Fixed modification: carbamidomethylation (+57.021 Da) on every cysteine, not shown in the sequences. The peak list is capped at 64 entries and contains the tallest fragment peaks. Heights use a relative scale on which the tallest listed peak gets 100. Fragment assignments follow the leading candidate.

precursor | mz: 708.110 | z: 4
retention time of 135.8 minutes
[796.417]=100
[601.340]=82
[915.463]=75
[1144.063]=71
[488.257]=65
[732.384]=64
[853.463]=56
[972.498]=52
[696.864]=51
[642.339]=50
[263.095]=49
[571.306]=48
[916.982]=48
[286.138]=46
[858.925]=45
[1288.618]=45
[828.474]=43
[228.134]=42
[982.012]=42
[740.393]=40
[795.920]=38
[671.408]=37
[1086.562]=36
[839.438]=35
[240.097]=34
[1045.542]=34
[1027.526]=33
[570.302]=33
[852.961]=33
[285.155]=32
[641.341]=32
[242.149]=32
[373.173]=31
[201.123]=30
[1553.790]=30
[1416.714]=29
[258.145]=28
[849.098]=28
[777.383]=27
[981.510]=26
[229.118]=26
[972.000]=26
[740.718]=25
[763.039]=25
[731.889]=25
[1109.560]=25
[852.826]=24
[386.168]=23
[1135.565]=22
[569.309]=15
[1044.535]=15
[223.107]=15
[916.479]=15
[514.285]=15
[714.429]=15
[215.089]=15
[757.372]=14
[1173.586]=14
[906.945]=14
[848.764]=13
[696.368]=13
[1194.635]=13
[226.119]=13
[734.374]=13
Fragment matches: y4 488.257 | y5 +L 601.340 | y6 +L 714.429 | y7 +N 828.474 | y9 +SE 1044.535 | y10 +E 1173.586 | y11 +D 1288.618 | y12 +K 1416.714 | y13 +H 1553.790 | y13²⁺ 777.383 | y14²⁺ +Y 858.925 | y15²⁺ +I 915.463 | y16²⁺ +I 972.000 | y18²⁺ +TQ 1086.562 | y19²⁺ +D 1144.063 | y19³⁺ 763.039 | y22³⁺ +SGI 848.764 | b3 +DAV 286.138 | b4 +S 373.173 | y9-NH3 1027.526 | y15-NH3²⁺ 906.945 | y19-NH3²⁺ 1135.565 | a3 258.145 | y22³⁺ 13C 849.098 | y16²⁺ 13C 972.498
ID: DAVSGIDTQIIYHKDESENLLNQAR [90%]
Modified residues: none; Matched intensity: 42%; Bonds covered: 16 of 24; From protein: Laminin subunit alpha-4 (LAMA4, Q16363); Location: 653-677; Species: Homo sapiens; Observed mass: 2828.411 Da; Residues the ladder does not order: D1-V3, G5-I6, T8-Q9, S17-E18, N22-R25

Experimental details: The sample was prepared from Homo sapiens. Sequential extraction of vein tissue: 0.5 M NaCl, 0.08% SDS, 4 M guanidine hydrochloride; in-solution tryptic digest; nanoLC-MS/MS on Q Exactive Plus, data-dependent acquisition. Recorded for this sample: material: saphenous vein tissue; clinical group: varicose vein; extract: 4 M guanidine hydrochloride extract. Fragmentation = HCD.